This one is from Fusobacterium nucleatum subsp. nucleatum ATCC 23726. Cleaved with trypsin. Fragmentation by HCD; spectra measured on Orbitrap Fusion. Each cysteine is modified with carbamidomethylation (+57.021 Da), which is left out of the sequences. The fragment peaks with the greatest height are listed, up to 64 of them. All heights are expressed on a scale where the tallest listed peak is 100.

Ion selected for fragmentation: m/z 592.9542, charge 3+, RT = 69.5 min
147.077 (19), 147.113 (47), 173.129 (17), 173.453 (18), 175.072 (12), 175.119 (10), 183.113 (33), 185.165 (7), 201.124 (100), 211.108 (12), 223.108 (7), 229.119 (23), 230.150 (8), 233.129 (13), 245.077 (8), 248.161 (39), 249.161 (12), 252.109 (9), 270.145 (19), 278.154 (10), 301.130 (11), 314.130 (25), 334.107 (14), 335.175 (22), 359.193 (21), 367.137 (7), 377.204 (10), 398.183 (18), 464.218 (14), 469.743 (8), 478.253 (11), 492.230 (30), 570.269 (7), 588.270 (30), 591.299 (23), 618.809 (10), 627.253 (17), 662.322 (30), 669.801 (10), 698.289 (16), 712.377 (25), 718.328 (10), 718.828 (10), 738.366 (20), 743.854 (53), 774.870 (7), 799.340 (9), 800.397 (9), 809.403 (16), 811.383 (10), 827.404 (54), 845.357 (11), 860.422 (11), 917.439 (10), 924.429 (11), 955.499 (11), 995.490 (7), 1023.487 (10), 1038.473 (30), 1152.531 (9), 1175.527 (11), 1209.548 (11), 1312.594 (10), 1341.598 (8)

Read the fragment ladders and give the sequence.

The 3+ precursor ion, m/z 592.9542, has neutral mass 1775.841 Da.

Stepping through the y ions from the C-terminus, beginning from water plus a proton (19.018):
y1 147.113: +128.095 = K
y2 248.161: +101.048 = T
y3 377.204: +129.043 = E
y4 492.230: +115.026 = D
y5 591.299: +99.069 = V
y6 738.366: +147.067 = F
y7 809.403: +71.037 = A
y8 924.429: +115.026 = D
y9 1038.473: +114.044 = N
y10 1175.527: +137.054 = H
Spacing between the final y ion and MH+: 601.32 = unidentified residues

That gives <601.32>HNDAFVDETK; these steps do not settle the rest.

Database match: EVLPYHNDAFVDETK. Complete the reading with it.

601.32 = EVLPY (calculated 601.311)
The whole peptide comes to 1775.837 Da, against 1775.841 measured.

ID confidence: 0.99
Marked peaks: 147.113: y1, 201.124: a2, 211.108: b2-18, 229.119: b2, 230.150: y2-18, 245.077: int. DE, 248.161: y2, 252.109: int. HN, 301.130: int. YH, 359.193: y3-18, 367.137: int. HND, 377.204: y3, 398.183: int. PYH, 492.230: y4, 588.270: y10(2+), 591.299: y5, 627.253: int. PYHND, 669.801: y11(2+), 698.289: int. PYHNDA, 718.328: y12(2+), 718.828: y12(2+) 13C, 738.366: y6, 774.870: y13(2+), 809.403: y7, 924.429: y8, 1038.473: y9, 1175.527: y10
Further peaks fit a co-eluting peptide: SSIYSYRGPGLEEGMK, charge 3, m/z 591.96; its peaks: 175.072: b2, 278.154: y2, 335.175: y3, 464.218: y4, 860.422: y8, 917.439: y9